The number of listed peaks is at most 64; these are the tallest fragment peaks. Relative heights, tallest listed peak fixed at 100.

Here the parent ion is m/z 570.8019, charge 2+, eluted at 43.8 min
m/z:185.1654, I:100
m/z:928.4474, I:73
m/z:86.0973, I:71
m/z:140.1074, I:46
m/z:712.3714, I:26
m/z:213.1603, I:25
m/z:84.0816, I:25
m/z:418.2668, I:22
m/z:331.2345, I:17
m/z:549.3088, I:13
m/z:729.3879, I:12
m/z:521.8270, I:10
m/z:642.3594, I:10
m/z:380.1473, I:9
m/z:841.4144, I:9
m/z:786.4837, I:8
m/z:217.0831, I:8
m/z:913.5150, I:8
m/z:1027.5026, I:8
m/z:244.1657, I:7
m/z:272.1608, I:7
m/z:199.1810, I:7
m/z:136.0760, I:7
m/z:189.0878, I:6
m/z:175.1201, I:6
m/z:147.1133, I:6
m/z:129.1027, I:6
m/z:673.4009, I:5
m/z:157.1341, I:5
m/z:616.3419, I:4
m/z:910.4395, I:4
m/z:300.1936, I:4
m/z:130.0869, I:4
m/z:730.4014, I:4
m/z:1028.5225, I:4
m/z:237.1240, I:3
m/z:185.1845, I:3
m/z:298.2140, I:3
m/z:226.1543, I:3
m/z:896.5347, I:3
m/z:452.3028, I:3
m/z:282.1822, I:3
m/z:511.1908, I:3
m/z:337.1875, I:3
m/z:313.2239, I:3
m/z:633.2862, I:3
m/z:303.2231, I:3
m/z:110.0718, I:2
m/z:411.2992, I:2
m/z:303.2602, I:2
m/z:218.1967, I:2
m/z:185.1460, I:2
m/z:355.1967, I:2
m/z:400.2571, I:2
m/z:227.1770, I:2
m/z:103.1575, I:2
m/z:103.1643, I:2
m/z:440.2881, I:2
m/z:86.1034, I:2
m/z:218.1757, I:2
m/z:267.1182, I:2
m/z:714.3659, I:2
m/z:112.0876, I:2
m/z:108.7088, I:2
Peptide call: LVSEYMSK(prop)K
ID confidence: fairly high
Mods: propionylation on K8; Chemical formula: C51H85N11O16S; Error: -0.4 ppm; Share of listed intensity explained: 70%; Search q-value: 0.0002; Protein match: Alcohol dehydrogenase class-3 (ADH5, P11766); Species: Homo sapiens; Neutral mass: 1139.589 Da
Annotated peaks:
immonium K-NH3 84.08
immonium L/I 86.10
y1-H2O 129.10
y1-NH3 130.09
immonium Y 136.08
y1 147.11
a2 185.17
internal SE-CO 189.09
b2 213.16
internal SE 217.08
internal SK(prop)-CO 244.17
internal SK(prop) 272.16
b3-H2O 282.18
b3 300.19
y2-H2O 313.22
y2 331.23
internal SEY 380.15
y3-H2O 400.26
y3 418.27
internal SEYM 511.19
y4 549.31
y5 712.37
y6 841.41
y7-H2O 910.44
y7 928.45

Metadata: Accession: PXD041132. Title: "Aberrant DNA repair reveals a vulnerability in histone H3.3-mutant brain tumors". organism=Homo sapiens. Conditions of this sample: strain: U2OS; material: cells (histone gel bands from total extract). Proteins were subjected to digestion with trypsin. Data were collected with HCD fragmentation on Q Exactive HF.